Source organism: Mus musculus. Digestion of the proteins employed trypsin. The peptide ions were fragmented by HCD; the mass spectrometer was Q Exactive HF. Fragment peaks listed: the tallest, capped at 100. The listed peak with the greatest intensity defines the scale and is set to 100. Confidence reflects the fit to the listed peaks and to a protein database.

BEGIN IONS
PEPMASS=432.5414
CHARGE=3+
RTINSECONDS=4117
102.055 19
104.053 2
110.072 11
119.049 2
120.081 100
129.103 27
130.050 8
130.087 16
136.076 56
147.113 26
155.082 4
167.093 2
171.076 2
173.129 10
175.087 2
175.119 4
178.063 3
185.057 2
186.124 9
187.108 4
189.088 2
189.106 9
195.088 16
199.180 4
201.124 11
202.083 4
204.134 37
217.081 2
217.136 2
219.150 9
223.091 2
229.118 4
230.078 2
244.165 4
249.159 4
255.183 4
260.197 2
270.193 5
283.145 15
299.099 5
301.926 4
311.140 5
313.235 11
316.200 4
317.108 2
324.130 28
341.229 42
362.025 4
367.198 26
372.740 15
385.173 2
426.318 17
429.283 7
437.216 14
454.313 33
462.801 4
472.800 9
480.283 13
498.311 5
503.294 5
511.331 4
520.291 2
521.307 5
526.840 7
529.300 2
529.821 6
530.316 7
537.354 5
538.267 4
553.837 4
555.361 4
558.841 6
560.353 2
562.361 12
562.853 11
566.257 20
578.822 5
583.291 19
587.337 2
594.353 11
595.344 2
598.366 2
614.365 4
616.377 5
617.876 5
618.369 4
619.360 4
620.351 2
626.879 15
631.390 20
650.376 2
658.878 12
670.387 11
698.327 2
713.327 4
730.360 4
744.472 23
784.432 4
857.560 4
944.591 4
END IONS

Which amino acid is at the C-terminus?
K = lysine.

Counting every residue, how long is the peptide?
The peptide is 11 residues long.

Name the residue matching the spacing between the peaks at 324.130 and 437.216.
Difference 113.086, in line with leucine or isoleucine (L/I) (residue mass 113.084).

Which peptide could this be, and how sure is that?
GHELEFCLYGK (0.99)

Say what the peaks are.
147.113 y1+; 204.134 y2+; 367.198 y3+; 480.283 y4+; 583.291 y5+; 730.360 y6+; 195.088 b2+; 324.130 b3+; 437.216 b4+; 566.257 b5+; 713.327 b6+; 129.103 y1-H2O+; 130.087 y1-NH3+; 186.124 y2-H2O+; 187.108 y2-NH3+; 167.093 a2+; 538.267 a5+; 102.055 imm(E); 110.072 imm(H); 120.081 imm(F); 136.076 imm(Y)
Probably co-isolated: RIALTDNSLIARSLGK, 4+, precursor 432.76. Ions: 270.193 b2+; 341.229 b3+; 454.313 b4+; 555.361 b5+; 560.353 y5+; 631.390 y6+; 670.387 b6+; 744.472 y7+; 784.432 b7+; 857.560 y8+; 944.591 y9+